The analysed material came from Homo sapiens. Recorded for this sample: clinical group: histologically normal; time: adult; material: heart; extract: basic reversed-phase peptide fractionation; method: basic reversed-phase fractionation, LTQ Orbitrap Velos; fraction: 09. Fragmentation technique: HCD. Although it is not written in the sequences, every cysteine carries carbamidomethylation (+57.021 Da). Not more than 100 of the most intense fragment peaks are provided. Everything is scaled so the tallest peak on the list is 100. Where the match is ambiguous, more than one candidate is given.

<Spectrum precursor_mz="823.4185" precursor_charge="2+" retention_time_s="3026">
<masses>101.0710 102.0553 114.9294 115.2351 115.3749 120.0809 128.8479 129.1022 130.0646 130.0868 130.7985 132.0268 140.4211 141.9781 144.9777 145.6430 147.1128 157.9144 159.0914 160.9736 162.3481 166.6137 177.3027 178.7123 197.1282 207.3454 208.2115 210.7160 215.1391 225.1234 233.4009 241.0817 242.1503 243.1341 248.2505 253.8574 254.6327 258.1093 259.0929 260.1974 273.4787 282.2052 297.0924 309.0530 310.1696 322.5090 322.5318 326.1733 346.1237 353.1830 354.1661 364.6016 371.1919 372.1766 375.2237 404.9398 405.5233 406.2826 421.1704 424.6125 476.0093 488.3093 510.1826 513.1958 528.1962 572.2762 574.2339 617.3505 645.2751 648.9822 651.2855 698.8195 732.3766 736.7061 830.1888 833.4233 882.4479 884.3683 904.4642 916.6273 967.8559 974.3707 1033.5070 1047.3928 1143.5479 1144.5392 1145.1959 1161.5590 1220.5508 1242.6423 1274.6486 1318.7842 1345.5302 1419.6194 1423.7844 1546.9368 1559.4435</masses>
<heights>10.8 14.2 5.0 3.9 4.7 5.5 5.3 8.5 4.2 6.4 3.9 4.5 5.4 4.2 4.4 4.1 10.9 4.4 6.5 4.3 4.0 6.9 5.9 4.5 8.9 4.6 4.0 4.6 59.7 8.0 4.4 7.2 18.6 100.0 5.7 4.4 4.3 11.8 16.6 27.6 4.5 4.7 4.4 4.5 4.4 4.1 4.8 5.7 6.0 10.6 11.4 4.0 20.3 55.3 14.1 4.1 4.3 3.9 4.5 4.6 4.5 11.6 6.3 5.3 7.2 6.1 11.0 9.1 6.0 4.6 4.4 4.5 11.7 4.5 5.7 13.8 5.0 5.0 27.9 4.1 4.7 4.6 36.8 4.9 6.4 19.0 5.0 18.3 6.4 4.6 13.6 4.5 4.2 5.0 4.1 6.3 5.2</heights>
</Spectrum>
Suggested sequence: LQ(+0.98)ELQEATDELDLK, moderate, 70%; alternatively LQELQEATDELDLK picked at isotope +1, very low, 30%
Precursor neutral mass: 1644.822 Da
Labelled peaks for the leading candidate: 101.0710 = Q immonium, 102.0553 = E immonium, 129.1022 = y1-18, 130.0868 = y1-17, 147.1128 = y1, 215.1391 = a2, 225.1234 = b2-18, 241.0817 = int. Q(+0.98)E-18, 242.1503 = int. LQ, 243.1341 = b2, 258.1093 = int. QE, 259.0929 = int. Q(+0.98)E, 260.1974 = y2, 346.1237 = int. TDE, 353.1830 = int. ELQ-18, 354.1661 = b3-18, 371.1919 = int. ELQ, 372.1766 = b3, 375.2237 = y3, 488.3093 = y4, 572.2762 = y10-18^2, 617.3505 = y5, 732.3766 = y6, 833.4233 = y7, 904.4642 = y8, 1033.5070 = y9, 1143.5479 = y10-18, 1144.5392 = y10-17, 1161.5590 = y10, 1274.6486 = y11